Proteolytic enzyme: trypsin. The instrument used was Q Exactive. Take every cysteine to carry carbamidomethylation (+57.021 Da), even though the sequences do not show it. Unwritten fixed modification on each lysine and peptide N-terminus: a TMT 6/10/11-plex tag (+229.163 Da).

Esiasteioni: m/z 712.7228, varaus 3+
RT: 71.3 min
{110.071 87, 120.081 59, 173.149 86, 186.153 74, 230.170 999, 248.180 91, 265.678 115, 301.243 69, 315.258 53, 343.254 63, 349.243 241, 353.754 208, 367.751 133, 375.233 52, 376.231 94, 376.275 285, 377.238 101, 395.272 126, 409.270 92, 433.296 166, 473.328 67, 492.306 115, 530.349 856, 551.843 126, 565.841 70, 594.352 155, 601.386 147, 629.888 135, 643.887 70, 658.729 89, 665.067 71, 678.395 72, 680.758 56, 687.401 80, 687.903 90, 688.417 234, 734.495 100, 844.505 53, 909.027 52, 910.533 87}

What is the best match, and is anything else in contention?
1. FKM[+15.9949]PS[+79.9663]FGVSAPGK (prob. 99%)

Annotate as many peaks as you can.
tag ion (230.170) | y3 (530.349) | y1 (376.275) | a1 (349.243) | y5 (688.417) | y2 (433.296) | y4 (601.386) | b2++ (367.751) | y3++ (265.678) | b1 (377.238) | b2 (734.495) | Imm-F (120.081) | y7 (844.505)

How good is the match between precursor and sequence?
The theoretical value, m/z 712.7226, yields a relative error of +0.3 ppm.